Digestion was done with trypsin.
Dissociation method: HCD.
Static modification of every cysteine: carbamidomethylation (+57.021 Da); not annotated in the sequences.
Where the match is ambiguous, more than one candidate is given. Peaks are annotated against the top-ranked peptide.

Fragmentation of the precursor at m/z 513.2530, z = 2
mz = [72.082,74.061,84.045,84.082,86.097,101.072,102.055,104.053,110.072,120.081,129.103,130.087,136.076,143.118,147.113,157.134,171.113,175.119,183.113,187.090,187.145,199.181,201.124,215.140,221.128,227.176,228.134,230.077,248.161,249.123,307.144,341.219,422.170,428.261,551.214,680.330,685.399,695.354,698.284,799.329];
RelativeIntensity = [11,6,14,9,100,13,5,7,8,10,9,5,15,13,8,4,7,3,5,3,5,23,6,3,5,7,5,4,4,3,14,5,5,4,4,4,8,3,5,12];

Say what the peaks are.
y1 (147.113); y2 (307.144); y3 (422.170); y4 (551.214); y5 (698.284); y6 (799.329); b2 (227.176); y1-H2O (129.103); y1-NH3 (130.087); a2 (199.181); internal-LT-CO (187.145); internal-LT (215.140); internal-TF-CO (221.128); internal-TF (249.123); imm. T (74.061); imm. E-H2O (84.045); imm. K-NH3 (84.082); imm. L/I (86.097); imm. E (102.055); imm. F (120.081)

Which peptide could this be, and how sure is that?
ILTFEDCK, 0.99

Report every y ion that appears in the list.
y1, y2, y3, y4, y5 and y6.

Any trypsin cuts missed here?
Zero.